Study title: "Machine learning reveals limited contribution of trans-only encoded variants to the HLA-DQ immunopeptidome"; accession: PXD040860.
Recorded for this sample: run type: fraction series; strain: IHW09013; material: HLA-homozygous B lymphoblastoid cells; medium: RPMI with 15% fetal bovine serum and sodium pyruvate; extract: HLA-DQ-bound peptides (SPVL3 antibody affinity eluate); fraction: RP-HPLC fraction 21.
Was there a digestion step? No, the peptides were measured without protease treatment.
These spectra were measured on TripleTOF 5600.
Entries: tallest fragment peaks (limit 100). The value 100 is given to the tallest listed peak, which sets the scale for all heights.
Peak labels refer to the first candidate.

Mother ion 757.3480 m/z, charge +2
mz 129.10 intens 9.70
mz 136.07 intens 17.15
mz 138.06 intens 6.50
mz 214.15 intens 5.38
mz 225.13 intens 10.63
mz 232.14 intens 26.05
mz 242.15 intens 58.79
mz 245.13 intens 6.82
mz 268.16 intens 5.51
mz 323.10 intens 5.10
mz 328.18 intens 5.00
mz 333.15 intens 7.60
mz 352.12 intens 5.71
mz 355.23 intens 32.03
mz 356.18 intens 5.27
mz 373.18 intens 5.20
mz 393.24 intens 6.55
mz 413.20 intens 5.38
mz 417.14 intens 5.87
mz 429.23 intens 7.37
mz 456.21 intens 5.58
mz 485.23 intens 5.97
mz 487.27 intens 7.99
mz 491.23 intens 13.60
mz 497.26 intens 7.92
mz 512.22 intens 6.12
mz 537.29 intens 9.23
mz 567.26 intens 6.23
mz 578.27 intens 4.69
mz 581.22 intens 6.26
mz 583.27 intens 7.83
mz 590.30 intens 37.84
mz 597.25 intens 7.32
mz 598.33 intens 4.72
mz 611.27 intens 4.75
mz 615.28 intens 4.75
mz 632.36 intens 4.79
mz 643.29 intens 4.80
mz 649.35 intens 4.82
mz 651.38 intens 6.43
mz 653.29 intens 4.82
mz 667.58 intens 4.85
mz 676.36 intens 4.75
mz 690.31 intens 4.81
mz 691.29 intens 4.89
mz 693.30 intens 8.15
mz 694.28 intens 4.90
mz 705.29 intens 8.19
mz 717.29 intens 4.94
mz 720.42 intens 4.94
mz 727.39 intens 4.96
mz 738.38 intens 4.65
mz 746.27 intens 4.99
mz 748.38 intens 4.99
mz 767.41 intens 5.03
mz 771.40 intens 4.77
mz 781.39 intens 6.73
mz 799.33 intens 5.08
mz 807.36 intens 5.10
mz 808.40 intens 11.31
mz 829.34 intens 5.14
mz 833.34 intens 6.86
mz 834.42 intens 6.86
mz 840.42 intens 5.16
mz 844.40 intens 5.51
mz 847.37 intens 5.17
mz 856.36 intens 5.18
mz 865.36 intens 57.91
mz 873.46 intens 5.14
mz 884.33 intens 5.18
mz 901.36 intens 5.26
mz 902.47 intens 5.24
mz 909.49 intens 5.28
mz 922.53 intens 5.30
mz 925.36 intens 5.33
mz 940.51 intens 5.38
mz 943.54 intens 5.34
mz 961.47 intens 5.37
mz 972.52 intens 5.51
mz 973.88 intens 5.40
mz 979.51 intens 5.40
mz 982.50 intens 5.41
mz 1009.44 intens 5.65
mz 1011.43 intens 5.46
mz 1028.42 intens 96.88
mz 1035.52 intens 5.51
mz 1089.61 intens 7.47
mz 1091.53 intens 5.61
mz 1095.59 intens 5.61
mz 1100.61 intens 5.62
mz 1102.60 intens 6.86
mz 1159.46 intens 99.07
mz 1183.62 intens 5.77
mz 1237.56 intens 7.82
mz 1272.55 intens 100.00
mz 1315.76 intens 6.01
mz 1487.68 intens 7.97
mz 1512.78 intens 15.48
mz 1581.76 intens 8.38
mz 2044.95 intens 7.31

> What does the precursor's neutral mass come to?
Take the m/z, subtract 1.00728, multiply what remains by 2, and you get 1512.681 Da.

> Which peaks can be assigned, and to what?
y12: 1272.55
y11: 1159.46
y10: 1028.42
b2: 242.15
y9: 865.36
y6: 590.30
b3: 355.23
y2: 232.14
imm. Y: 136.07
y5: 491.23
b2-NH3: 225.13
int. IM: 245.13
a2: 214.15
y9-H2O: 847.37
b5: 649.35

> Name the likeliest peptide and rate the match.
IQIMYGCDVGSDGR
Estimated probability: 99%

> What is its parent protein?
HLA class I histocompatibility antigen, A alpha chain (HLA-A, P04439), residues 119 to 132.

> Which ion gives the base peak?
The identity of the m/z 1272.55 peak is y12: the last 12 residues (IMYGCDVGSDGR), charge 1+.

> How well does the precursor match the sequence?
The deviation from the calculated m/z of 757.3423 is +7.5 ppm.